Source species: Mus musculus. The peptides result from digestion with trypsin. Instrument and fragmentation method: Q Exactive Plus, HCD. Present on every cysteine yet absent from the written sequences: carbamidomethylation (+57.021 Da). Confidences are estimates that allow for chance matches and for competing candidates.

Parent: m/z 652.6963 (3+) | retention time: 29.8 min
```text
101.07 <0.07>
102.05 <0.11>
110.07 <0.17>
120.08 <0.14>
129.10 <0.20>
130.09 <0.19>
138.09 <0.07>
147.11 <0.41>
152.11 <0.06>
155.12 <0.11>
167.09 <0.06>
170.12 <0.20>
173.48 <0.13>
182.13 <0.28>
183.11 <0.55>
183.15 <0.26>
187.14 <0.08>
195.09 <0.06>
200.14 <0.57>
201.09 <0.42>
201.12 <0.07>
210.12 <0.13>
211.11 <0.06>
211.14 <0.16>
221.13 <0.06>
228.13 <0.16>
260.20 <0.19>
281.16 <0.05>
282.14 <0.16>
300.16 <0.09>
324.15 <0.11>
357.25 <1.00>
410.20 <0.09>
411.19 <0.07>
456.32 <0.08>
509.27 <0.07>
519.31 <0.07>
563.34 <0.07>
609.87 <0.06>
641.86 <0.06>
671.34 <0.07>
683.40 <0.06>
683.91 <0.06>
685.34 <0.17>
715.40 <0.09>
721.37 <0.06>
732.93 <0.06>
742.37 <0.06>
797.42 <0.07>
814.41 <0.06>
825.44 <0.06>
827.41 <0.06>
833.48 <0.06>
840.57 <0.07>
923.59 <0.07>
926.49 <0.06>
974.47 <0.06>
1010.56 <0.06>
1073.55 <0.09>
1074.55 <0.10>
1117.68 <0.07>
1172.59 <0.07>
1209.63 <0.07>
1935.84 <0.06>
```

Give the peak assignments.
{"y1": 147.11, "y2": 260.20, "y3": 357.25, "y4": 456.32, "y11^2+": 641.86, "y12^2+": 715.40, "b2": 228.13, "y1-18": 129.10, "y1-17": 130.09, "y8-64": 923.59, "y10-64": 1117.68, "y11-64^2+": 609.87, "y12-64^2+": 683.40, "b2-18": 210.12, "b2-17": 211.11, "b3-18": 281.16, "b3-17": 282.14, "b4-18": 410.20, "b4-17": 411.19, "b5-18": 509.27, "b8-18": 814.41, "b12-18^2+": 685.34, "b13-17^2+": 742.37, "a1": 101.07, "a2": 200.14, "int GH-28": 167.09, "int PL-28": 183.15, "int GH": 195.09, "int AE": 201.09, "int PL": 211.14, "int VAE": 300.16, "Imm-E": 102.05, "Imm-H": 110.07, "Imm-F": 120.08}

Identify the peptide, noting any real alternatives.
QVAEVFTGHM[Oxidation]GK[hydroxyisobutyryl]LVPLK (confidence 90%)

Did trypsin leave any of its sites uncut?
Count: 0.

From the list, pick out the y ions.
y1, y2, y3, y4, y11 and y12.

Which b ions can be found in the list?
b2.